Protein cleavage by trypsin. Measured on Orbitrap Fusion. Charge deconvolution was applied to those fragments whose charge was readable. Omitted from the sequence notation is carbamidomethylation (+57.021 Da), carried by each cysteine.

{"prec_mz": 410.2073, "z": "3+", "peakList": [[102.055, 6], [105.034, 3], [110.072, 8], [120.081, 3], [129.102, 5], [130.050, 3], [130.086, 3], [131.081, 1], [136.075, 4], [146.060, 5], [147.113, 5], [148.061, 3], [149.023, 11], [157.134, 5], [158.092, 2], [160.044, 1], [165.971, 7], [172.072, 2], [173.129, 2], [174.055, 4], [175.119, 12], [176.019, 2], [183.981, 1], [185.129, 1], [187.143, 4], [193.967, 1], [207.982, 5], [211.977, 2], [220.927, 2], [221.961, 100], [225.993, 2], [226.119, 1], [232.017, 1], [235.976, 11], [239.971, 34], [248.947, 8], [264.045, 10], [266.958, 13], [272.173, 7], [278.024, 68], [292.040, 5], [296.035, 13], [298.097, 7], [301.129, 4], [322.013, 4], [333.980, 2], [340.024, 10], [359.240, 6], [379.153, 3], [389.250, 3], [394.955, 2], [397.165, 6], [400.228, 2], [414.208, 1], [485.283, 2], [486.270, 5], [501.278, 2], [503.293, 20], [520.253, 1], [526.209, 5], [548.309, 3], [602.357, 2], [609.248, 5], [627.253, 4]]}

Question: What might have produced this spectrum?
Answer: HCVETVNTIR (99%)

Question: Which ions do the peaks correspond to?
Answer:
m/z 175.119: y1
m/z 389.250: y3
m/z 503.293: y4
m/z 602.357: y5
m/z 298.097: b2
m/z 397.165: b3
m/z 526.209: b4
m/z 627.253: b5
m/z 158.092: y1-NH3
m/z 485.283: y4-H2O
m/z 486.270: y4-NH3
m/z 379.153: b3-H2O
m/z 609.248: b5-H2O
m/z 102.055: Imm-E
m/z 110.072: Imm-H

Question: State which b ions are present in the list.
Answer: b2, b3, b4 and b5.

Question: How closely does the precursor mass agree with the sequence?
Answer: Using the theoretical m/z of 410.2083, one obtains an error of -2.4 ppm.